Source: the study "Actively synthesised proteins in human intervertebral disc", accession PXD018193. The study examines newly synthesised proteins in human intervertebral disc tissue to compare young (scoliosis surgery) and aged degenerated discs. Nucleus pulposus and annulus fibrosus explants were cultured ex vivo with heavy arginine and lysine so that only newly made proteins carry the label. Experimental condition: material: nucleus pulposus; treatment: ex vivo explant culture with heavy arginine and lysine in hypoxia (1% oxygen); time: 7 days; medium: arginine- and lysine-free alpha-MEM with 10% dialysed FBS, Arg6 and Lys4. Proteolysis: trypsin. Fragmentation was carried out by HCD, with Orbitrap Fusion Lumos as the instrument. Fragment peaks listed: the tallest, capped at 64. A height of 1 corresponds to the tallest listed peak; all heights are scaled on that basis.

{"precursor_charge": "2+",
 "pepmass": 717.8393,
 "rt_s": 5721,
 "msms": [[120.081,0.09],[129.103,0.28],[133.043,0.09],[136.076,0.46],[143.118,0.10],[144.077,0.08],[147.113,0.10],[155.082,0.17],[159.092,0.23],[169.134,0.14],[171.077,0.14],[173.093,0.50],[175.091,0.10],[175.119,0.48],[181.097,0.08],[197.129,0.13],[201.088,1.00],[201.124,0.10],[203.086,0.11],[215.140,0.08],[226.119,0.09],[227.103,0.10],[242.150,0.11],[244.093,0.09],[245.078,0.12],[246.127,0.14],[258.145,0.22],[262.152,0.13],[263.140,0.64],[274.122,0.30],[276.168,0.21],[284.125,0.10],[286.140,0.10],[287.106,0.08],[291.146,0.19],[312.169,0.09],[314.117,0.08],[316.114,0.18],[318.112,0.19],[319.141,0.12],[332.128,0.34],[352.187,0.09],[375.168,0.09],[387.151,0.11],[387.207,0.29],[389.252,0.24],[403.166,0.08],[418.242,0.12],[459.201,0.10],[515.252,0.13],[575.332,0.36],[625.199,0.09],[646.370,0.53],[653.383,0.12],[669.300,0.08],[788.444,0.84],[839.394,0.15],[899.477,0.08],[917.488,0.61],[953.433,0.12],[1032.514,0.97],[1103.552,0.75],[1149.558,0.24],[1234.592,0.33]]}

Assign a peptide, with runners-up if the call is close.
AEMADQ[Deamidated]AAAWLTR
Estimated confidence: confident, 99%

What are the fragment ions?
159.092 -> Imm-W, 173.093 -> a2, 175.091 -> int. MA-CO, 175.119 -> y1, 197.129 -> int. LT-H2O, 201.088 -> b2, 203.086 -> int. MA, 215.140 -> int. LT, 245.078 -> int. DQ[Deamidated], 276.168 -> y2, 314.117 -> b3-H2O, 316.114 -> int. ADQ[Deamidated], 318.112 -> int. MAD, 332.128 -> b3, 375.168 -> a4, 387.151 -> int. ADQ[Deamidated]A, 389.252 -> y3, 403.166 -> b4, 575.332 -> y4, 646.370 -> y5, 788.444 -> y7, 899.477 -> y8-H2O, 917.488 -> y8, 1032.514 -> y9, 1103.552 -> y10, 1234.592 -> y11

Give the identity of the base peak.
It is b2 at m/z 201.088: the first 2 residues (AE), charge 1+.